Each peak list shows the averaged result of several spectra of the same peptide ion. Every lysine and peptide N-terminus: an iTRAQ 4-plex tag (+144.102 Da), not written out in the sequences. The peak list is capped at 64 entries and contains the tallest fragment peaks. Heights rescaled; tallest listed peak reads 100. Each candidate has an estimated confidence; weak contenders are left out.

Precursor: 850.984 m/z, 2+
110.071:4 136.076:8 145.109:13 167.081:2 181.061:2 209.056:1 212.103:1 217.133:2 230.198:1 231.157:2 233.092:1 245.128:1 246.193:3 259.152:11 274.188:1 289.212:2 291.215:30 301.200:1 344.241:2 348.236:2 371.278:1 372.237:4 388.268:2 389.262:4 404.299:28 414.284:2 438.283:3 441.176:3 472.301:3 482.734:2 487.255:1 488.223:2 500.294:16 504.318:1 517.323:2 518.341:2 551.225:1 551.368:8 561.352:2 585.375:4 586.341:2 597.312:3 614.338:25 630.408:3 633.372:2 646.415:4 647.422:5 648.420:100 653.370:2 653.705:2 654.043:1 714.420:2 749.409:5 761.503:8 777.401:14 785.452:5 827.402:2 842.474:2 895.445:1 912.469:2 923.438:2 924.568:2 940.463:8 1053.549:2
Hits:
1) NIQNYYIPFLK, secure, 99%
Mods: only the fixed ones | Molecular formula: C77[13C]6H125N17[15N]2O19 | Theoretical neutral mass: 1699.9541 Da | Backbone bonds with an ion: 10 of 10 | Residues whose order the peaks leave open: none
Labelled peaks:
136.076: immonium Y
145.109: tag ion
217.133: PF-CO internal
231.157: a_1
245.128: PF internal
259.152: b_1
274.188: y_1-NH3
291.215: y_1
344.241: a_2
372.237: b_2
404.299: y_2
441.176: NYY internal
472.301: a_3
500.294: b_3
551.368: y_3
586.341: a_4
597.312: b_4-NH3
614.338: b_4
630.408: y_4-H2O
648.420: y_4
749.409: a_5
761.503: y_5
777.401: b_5
842.474: prec-NH3^2
912.469: a_6
923.438: b_6-NH3
924.568: y_6
940.463: b_6
1053.549: b_7

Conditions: The biological material was derived from Plasmodium falciparum. Fragmentation by HCD.